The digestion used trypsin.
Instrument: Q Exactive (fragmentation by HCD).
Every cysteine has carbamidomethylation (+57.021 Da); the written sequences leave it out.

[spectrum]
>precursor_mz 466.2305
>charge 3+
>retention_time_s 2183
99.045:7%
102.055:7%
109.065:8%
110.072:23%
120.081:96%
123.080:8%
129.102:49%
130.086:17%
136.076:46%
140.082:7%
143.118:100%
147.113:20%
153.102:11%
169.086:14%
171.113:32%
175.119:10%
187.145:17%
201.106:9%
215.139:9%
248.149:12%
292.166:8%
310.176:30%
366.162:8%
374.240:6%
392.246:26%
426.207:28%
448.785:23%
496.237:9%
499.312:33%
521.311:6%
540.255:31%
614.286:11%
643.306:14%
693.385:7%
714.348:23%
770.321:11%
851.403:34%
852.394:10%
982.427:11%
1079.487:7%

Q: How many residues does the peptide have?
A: Number of residues: 12.

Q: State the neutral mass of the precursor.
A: 1395.670 Da, calculated as (m/z − 1.00728) × 3.

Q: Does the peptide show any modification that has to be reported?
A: No.

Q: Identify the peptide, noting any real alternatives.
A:
#1 AVFPMHAFGEYK (very high, 99%)

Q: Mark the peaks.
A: 102.055 -> imm E | 110.072 -> imm H | 120.081 -> imm F | 129.102 -> y1-H2O | 130.086 -> y1-NH3 | 136.076 -> imm Y | 143.118 -> a2 | 147.113 -> y1 | 153.102 -> b2-H2O | 171.113 -> b2 | 292.166 -> y2-H2O | 310.176 -> y2 | 366.162 -> int(PMH) | 426.207 -> y7++ | 496.237 -> y4 | 540.255 -> y9++ | 643.306 -> y5 | 714.348 -> y6 | 851.403 -> y7 | 982.427 -> y8 | 1079.487 -> y9